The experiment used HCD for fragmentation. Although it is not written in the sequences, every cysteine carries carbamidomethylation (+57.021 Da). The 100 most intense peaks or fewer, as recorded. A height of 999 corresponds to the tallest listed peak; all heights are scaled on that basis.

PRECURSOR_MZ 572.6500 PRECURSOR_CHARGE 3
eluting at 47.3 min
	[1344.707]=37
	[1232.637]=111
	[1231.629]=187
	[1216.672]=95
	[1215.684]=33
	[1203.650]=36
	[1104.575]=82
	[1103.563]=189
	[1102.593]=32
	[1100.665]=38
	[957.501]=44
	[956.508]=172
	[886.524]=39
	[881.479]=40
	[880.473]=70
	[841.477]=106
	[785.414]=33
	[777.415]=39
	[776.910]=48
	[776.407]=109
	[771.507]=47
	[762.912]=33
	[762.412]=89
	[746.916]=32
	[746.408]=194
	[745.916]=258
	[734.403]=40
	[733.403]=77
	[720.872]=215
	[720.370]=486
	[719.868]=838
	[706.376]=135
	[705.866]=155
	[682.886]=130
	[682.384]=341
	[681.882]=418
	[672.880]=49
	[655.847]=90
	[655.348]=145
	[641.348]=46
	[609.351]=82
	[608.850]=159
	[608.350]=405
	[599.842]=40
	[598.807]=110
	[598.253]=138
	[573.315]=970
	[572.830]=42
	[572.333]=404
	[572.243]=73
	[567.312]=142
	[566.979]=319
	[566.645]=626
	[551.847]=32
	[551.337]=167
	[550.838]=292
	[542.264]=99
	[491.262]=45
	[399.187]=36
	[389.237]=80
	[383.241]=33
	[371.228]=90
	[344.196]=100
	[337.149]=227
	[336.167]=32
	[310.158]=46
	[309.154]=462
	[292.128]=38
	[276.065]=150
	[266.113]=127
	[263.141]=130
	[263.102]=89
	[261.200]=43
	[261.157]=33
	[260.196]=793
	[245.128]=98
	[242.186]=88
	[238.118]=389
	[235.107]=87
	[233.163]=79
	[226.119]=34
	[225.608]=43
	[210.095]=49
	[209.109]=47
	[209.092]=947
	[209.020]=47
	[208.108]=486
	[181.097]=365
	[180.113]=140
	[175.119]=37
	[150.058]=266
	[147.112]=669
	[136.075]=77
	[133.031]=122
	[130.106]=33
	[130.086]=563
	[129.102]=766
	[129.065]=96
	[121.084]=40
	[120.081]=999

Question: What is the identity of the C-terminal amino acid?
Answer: Lysine, written K.

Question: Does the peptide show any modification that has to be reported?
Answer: No reportable modification.

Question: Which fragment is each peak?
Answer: y1+ (147.112), y2+ (260.196), y3+ (389.237), y6+ (771.507), y7+ (886.524), y9+ (1100.665), y9++ (550.838), y10+ (1215.684), y10++ (608.350), y11++ (681.882), y13++ (745.916), b2+ (226.119), b14++ (785.414), y1-H2O+ (129.102), y1-NH3+ (130.086), y2-H2O+ (242.186), y3-H2O+ (371.228), y10-NH3++ (599.842), y11-H2O++ (672.880), b2-H2O+ (208.108), b2-NH3+ (209.092), b3-NH3+ (266.113), b4-H2O+ (336.167), b4-NH3+ (337.149), b10-H2O++ (542.264), b11-H2O++ (598.807), b12-H2O++ (655.348), b13-H2O++ (719.868), b14-H2O++ (776.407), precursor-H2O+++ (566.645), int(GA) (129.065), int(FD-CO) (235.107), int(FD) (263.102), immonium F (120.081), immonium F M+1 (121.084), y1-H2O+ M+1 (130.106), b2-H2O+ M+1 (209.109), b2-NH3+ M+1 (210.095), y2+ M+1 (261.200), y9++ M+1 (551.337), precursor-H2O+++ M+1 (566.979), precursor-H2O+++ M+2 (567.312), y10++ M+1 (608.850), y10++ M+2 (609.351), b12-H2O++ M+1 (655.847), y11++ M+1 (682.384), y11++ M+2 (682.886), b13-H2O++ M+1 (720.370), b13-H2O++ M+2 (720.872), b14-H2O++ M+1 (776.910), b14-H2O++ M+2 (777.415)

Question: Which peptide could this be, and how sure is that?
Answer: QPGAFDTLDRLLELK
Probability: 0.99

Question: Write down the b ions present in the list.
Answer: b2 and b14.

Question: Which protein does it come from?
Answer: Vasorin (VASN, Q6EMK4), residues 140 to 154.